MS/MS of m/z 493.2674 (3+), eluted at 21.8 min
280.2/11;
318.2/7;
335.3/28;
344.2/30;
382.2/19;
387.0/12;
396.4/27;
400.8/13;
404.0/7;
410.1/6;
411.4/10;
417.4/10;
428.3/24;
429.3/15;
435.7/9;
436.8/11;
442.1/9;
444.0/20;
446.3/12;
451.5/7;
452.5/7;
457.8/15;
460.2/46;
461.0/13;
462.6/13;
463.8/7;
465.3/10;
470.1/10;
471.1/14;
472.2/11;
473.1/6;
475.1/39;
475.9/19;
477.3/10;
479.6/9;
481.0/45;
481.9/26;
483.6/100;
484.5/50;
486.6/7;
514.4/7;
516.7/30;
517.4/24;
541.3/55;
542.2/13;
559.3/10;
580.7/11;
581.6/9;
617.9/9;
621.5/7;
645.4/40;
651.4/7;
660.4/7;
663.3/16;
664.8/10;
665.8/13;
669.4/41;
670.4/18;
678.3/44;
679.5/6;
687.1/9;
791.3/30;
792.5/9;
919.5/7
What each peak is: no ion series assigned
Possible sequences: none found
Observed mass: 1476.780 Da

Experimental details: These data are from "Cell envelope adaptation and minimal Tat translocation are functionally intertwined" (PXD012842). The sample material stems from Bacillus subtilis subsp. subtilis. Proteolytic enzyme: trypsin. Mass spectrometer LTQ Orbitrap, fragmentation CID. Low-resolution MS/MS; allow 0.5 m/z on fragment masses.